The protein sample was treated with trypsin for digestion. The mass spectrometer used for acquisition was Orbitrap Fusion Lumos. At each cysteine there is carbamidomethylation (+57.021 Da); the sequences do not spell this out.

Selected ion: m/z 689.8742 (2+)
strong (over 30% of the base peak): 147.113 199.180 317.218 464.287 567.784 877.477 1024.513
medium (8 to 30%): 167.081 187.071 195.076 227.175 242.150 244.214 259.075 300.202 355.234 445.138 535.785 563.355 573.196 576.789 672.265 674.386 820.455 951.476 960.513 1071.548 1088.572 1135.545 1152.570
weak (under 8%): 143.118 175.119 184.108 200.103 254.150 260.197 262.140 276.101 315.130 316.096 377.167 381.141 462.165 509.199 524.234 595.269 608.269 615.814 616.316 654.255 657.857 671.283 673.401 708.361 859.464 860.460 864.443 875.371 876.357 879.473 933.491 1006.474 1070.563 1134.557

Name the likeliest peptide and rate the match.
LIQM(+15.99)GEQVFGIK
Reliability: 99%

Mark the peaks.
y1+ +K (147.113) | y2+ +I (260.197) | y3+ +G (317.218) | y4+ +F (464.287) | y5+ +V (563.355) | y7+ +EQ (820.455) | y8+ +G (877.477) | y9+ +M(+15.99) (1024.513) | y10+ +Q (1152.570) | y10++ (576.789) | b2+ +LI (227.175) | b3+ +Q (355.234) | y6-NH3+ (674.386) | y8-H2O+ (859.464) | y9-CH4SO+ (960.513) | y10-CH4SO+ (1088.572) | y10-H2O+ (1134.557) | y10-NH3+ (1135.545) | y10-H2O++ (567.784) | a2+ (199.180) | internal GE (187.071) | internal IQ (242.150) | internal QM(+15.99) (276.101) | internal GEQ (315.130) | internal QM(+15.99)GE (462.165)